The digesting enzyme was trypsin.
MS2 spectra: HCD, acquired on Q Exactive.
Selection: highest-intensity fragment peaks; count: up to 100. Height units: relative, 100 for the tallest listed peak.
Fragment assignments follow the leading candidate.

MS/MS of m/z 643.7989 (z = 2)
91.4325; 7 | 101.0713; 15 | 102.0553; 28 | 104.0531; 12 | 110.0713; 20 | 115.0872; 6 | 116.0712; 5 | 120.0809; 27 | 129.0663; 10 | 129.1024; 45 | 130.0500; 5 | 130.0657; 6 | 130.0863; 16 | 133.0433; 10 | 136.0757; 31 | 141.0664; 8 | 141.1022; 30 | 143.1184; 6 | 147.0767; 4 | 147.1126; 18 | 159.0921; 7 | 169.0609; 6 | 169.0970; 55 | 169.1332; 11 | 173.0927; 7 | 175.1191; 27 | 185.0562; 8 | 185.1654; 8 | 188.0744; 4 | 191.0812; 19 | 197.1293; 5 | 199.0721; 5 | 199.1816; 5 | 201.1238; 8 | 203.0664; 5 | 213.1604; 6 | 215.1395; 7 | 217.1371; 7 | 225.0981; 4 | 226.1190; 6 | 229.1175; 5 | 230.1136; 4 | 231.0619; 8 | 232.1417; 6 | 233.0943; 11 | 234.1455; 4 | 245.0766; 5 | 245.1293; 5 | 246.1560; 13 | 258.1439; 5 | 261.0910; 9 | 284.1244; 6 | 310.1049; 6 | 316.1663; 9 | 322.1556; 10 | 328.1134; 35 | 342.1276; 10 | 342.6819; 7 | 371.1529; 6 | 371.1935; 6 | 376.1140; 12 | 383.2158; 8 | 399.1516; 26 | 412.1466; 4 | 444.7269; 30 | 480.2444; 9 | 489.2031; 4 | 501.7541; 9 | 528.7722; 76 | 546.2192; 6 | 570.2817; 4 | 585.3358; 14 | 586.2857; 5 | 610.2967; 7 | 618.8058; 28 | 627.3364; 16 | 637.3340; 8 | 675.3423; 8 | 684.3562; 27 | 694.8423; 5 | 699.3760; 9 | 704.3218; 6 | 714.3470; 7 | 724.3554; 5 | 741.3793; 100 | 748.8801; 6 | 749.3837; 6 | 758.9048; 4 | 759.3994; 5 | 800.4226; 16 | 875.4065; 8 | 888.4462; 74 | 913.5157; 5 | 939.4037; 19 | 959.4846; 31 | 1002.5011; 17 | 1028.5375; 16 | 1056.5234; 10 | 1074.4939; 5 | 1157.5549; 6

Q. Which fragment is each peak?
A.
immonium H 110.0713
immonium F 120.0809
PA-CO internal 141.1022
PA internal 169.0970
y1 175.1191
a2 203.0664
b2 231.0619
PF internal 245.1293
y2 246.1560
DPA internal 284.1244
b3-H2O 310.1049
PAF internal 316.1663
b3 328.1134
y6^2 342.6819
a4 371.1529
y7^2 371.1935
y3 383.2158
b4 399.1516
y8^2 444.7269
y9^2 480.2444
y10^2 528.7722
b5 546.2192
y11^2 586.2857
y5 627.3364
y6 684.3562
y7-NH3 724.3554
y7 741.3793
y8 888.4462
y9 959.4846

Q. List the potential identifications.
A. DDPAFGGPFHAR - 99%

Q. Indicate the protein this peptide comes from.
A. Mitochondrial outer membrane protein SLC25A46 (Slc25a46, Q9CQS4), residues 20 to 31.

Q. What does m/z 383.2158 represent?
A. The peak at m/z 383.2158 comes from y3, that is, the last 3 residues (HAR), charge 1+.

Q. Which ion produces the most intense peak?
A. The peak at m/z 741.3793 comes from y7, that is, the last 7 residues (GGPFHAR), charge 1+.

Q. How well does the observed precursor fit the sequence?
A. Theory gives m/z 643.7993; the error is then -0.6 ppm.